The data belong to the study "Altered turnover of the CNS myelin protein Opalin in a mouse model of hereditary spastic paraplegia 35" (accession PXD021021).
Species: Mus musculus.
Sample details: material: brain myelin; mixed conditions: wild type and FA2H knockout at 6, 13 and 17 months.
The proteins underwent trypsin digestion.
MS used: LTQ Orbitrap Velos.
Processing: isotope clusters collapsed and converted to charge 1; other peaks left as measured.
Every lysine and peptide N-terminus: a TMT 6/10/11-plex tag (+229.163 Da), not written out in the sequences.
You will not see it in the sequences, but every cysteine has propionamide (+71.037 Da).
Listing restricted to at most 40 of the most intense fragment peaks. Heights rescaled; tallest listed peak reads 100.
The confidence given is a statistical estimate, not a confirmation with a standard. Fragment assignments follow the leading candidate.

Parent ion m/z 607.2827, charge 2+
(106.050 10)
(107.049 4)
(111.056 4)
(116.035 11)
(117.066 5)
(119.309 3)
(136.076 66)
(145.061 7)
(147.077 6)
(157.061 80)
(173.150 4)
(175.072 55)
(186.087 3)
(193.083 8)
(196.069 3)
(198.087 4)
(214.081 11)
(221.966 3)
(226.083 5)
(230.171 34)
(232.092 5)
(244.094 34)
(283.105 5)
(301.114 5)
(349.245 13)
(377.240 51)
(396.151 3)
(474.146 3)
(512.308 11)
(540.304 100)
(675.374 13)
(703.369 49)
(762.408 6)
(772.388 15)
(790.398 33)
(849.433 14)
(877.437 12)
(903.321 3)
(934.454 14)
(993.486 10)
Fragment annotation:
y1 +S: 106.050
y2 +S: 193.083
b1 +F: 377.240
b2 +Y: 540.304
b3 +Y: 703.369
b4 +S: 790.398
b5 +S: 877.437
b6 +G: 934.454
y2-H2O: 175.072
b4-H2O: 772.388
a1: 349.245
a2: 512.308
a3: 675.374
a4: 762.408
a5: 849.433
internal SG-CO: 117.066
internal SG: 145.061
internal SSG-H2O: 214.081
internal SSG: 232.092
Y immonium: 136.076
tag ion: 230.171
Proposed peptide: FYYSSGSSS
Reliability: 0.99
PTMs: only the fixed ones | Mass error: +0.6 ppm | Intensity explained: 73% | Cleavages seen: 8 of 8 | Protein match: Claudin-11 (Cldn11, Q60771) | Position in protein: 190-198 | Organism: Mus musculus | Precursor neutral mass: 1212.551 Da | Cleavage: one end was not made by the enzyme | Residues whose order the peaks leave open: none